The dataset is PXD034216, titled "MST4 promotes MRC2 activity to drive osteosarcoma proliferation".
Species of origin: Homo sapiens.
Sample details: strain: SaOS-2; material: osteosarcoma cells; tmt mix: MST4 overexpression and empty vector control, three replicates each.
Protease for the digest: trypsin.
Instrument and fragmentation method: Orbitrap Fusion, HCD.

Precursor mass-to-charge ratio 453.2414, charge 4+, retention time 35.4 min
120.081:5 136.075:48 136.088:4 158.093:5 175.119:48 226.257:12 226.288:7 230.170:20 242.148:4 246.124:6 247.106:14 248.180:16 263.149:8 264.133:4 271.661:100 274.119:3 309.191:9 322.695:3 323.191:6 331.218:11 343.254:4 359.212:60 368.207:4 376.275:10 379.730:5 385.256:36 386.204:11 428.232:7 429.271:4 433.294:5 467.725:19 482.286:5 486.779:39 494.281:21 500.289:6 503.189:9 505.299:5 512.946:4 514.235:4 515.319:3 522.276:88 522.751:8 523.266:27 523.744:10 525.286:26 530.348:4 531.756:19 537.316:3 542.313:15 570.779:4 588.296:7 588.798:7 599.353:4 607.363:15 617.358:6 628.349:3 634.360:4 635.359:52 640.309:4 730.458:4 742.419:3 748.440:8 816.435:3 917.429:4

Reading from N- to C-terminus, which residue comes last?
Residue: arginine (R).

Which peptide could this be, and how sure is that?
(tmt)-EYLLQYNDPNRR, probability 99%

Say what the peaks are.
Imm-Y 136.075, y1-NH3 158.093, y1 175.119, tag ion 230.170, LQ internal 242.148, y4-NH3²⁺ 263.149, y4²⁺ 271.661, y2 331.218, b1 359.212, y3-NH3 428.232, y7²⁺ 467.725, a2 494.281, b2 522.276, y8-H2O²⁺ 522.751, y4-NH3 525.286, y8²⁺ 531.756, y4 542.313, y9²⁺ 588.296, y9²⁺ M+1 588.798, a3 607.363, b3 635.359, y5-NH3 640.309, b4 748.440, y7-NH3 917.429

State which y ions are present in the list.
y1, y2, y4, y7, y8 and y9.